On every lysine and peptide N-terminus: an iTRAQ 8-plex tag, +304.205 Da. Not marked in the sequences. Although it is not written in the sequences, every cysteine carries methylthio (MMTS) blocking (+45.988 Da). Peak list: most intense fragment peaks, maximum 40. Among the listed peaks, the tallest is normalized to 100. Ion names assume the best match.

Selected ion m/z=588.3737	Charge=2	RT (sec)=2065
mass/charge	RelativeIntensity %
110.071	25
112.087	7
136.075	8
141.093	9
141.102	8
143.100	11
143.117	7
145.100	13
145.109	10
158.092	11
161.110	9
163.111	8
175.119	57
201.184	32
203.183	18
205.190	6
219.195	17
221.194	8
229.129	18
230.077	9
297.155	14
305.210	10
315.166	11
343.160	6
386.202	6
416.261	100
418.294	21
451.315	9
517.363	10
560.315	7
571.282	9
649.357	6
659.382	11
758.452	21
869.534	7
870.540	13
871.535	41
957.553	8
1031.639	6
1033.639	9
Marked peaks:
175.119: y1
418.294: b1
758.452: y7
297.155: internal-SQV-H2O
659.382: y6
315.166: internal-SQV
158.092: y1-NH3
305.210: intact tag
517.363: b2
112.087: imm. R-NH3
560.315: y5
386.202: internal-VASQ
Hits:
1. LVVASQVR: secure, 98%
Elemental formula: C45[13C]7H94N15[15N]O14; Calculated monoisotopic mass: 1174.7341 Da; Precursor error: -1.0 ppm; Bond coverage: 4 of 7; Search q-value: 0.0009; Precursor neutral mass: 1174.733 Da; Order not shown by the fragments: A4-V7

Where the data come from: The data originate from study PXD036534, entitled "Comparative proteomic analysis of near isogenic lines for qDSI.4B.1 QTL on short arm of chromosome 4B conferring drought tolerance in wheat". The sample derives from Triticum aestivum. Recorded for this sample: strain: near-isogenic line pair qDSI.4B.1-8; material: flag leaf; time: 7 days after anthesis; fraction: 8. The proteins underwent trypsin digestion. Acquired on Q Exactive HF.